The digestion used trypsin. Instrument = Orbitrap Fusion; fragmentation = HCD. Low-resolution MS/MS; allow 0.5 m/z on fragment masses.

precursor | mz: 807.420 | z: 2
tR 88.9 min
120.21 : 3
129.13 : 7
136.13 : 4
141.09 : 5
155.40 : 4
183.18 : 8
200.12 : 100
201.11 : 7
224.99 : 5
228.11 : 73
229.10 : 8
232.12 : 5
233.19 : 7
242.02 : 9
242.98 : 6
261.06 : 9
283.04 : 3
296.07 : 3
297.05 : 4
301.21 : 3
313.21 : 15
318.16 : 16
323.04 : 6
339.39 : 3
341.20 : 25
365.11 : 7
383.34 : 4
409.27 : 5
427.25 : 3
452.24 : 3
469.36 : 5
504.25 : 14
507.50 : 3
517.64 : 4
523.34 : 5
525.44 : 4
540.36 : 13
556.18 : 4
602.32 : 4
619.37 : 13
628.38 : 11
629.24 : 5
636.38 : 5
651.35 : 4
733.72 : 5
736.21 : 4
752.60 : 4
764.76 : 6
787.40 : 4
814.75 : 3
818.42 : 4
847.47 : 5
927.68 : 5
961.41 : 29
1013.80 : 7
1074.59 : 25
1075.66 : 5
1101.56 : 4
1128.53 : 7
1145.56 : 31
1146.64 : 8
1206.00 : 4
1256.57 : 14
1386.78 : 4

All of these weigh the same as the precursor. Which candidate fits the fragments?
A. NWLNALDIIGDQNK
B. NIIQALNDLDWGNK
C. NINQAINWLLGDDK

Candidate B: NIIQALNDLDWGNK. A count of matched b and y ions gives 4 for A, 13 for B and 3 for C.

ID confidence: 99%
Fragment matches: 261.06 -> y2 +NK | 318.16 -> y3 +G | 504.25 -> y4 +W | 619.37 -> y5 +D | 847.47 -> y7 +DL | 961.41 -> y8 +N | 1074.59 -> y9 +L | 1145.56 -> y10 +A | 1386.78 -> y12 +IQ | 228.11 -> b2 +NI | 341.20 -> b3 +I | 469.36 -> b4 +Q | 540.36 -> b5 +A | 129.13 -> y1-H2O | 301.21 -> y3-NH3 | 602.32 -> y5-NH3 | 1128.53 -> y10-NH3 | 1256.57 -> y11-NH3 | 628.38 -> y11-H2O²⁺ | 452.24 -> b4-NH3 | 523.34 -> b5-NH3 | 636.38 -> b6-NH3 | 200.12 -> a2 | 313.21 -> a3 | 1075.66 -> y9 iso1 | 1146.64 -> y10 iso1